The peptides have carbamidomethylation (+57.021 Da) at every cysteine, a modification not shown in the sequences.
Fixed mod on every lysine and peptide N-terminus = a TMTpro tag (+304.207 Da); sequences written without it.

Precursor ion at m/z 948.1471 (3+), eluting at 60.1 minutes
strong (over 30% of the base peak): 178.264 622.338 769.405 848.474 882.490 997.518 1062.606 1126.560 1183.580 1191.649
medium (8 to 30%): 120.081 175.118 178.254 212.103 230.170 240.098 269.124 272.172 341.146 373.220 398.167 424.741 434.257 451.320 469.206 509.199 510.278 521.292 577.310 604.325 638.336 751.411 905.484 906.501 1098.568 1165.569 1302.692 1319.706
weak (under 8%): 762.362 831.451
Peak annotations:
- y1 +R, 175.118
- y2 +P, 272.172
- y3 +T, 373.220
- y4 +H, 510.278
- y5 +Q, 638.336
- y7 +PL, 848.474
- y7++, 424.741
- y9 +IT, 1062.606
- y10 +E, 1191.649
- y11 +Q, 1319.706
- b1 +E, 434.257
- b2 +S, 521.292
- b3 +T, 622.338
- b4 +F, 769.405
- b5 +L, 882.490
- b6 +D, 997.518
- b7 +E, 1126.560
- b8 +G, 1183.580
- y7-NH3, 831.451
- y11-NH3, 1302.692
- b3-H2O, 604.325
- b8-H2O, 1165.569
- a7, 1098.568
- int(PN), 212.103
- int(GPN), 269.124
- int(PNE), 341.146
- int(EGPN), 398.167
- int(PNEQ), 469.206
- int(PLQHT), 577.310
- immonium F, 120.081
Best hit: ESTFLDEGPNEQEITPLQHTPR
How sure: near certain
PTMs: only the fixed ones
Theoretical neutral mass: 2841.4106 Da
Intensity explained: 84%
Cleavages seen: 17 of 21
Protein's organism: Mus musculus
Observed mass: 2841.419 Da

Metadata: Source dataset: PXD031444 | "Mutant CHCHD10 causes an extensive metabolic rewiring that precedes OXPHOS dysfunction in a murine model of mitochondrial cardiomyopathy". Sample species: Mus musculus. The sample: material: heart. Digestion was done with trypsin. Fragmentation was carried out by HCD, with Orbitrap Fusion Lumos as the instrument.